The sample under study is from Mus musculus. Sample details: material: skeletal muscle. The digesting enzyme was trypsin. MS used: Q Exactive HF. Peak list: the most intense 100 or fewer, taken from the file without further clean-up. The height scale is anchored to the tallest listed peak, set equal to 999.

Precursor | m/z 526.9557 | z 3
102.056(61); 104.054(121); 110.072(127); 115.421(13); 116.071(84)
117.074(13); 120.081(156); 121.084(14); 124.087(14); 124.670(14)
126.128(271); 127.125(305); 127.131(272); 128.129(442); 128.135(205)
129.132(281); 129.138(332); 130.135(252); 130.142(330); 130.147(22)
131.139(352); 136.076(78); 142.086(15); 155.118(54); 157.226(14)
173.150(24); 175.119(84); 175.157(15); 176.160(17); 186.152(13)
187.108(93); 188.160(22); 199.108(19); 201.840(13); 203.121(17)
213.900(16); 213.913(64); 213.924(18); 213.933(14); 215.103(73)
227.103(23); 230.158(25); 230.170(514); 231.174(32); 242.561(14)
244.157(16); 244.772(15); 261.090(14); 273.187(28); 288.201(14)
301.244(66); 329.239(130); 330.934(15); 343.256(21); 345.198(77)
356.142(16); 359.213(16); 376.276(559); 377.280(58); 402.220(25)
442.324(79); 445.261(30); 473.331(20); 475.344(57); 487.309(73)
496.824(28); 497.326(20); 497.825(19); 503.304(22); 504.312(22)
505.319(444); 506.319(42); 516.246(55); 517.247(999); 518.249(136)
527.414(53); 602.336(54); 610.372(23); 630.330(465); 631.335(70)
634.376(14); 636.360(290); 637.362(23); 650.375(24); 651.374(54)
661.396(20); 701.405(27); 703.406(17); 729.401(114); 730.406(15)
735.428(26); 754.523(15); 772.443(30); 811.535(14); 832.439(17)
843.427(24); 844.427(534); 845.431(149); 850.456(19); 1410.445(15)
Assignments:
102.06 E immonium
104.05 M immonium
126.13 reporter
127.13 reporter
127.13 reporter
128.13 reporter
128.14 reporter
129.13 reporter
129.14 reporter
130.14 reporter
130.14 reporter
130.15 reporter
131.14 reporter
187.11 internal-VD-CO
215.10 internal-VD
230.17 intact tag
231.17 intact tag M+1
244.16 y2-H2O++
261.09 internal-ME
345.20 b1+
359.21 y4-H2O++
376.28 y1+
377.28 y1+ M+1
402.22 b2+
487.31 y2-H2O+
505.32 y2+
506.32 y2+ M+1
517.25 b3+
518.25 b3+ M+1
602.34 a4+
630.33 b4+
631.34 b4+ M+1
636.36 y3+
637.36 y3+ M+1
701.41 a5+
729.40 b5+
730.41 b5+ M+1
735.43 y4+
832.44 y5-H2O+
844.43 b6+
845.43 b6+ M+1
850.46 y5+
Suggested sequence: (+229.16)-DGDIVDVMEK(+229.16)
Certainty: 0.99
PTMs: a TMT 6/10/11-plex tag on the N-terminus and a TMT 6/10/11-plex tag on K10
Formula: C62[13C]8H117N13[15N]2O23S
Bond coverage: 9 of 9
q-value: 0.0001
Neutral mass: 1577.845 Da
Residues the ladder does not order: none